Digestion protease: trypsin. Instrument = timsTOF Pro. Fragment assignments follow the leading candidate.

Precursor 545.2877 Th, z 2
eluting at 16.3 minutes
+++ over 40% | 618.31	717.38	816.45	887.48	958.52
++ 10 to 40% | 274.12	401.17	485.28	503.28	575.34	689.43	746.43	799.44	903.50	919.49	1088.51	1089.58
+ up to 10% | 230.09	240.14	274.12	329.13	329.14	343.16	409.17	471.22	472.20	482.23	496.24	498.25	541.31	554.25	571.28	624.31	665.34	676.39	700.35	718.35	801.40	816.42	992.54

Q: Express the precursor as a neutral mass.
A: Applying (m/z − 1.00728) × 2 yields 1088.561 Da.

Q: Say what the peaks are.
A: {"503.28": "y4", "618.31": "y5 +D", "717.38": "y6 +V", "816.45": "y7 +V", "887.48": "y8 +A", "958.52": "y9 +A", "274.12": "b3 +MAA", "700.35": "y6-NH3", "343.16": "internal DNL"}

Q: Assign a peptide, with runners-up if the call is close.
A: MAAVVDNLEK (0.99)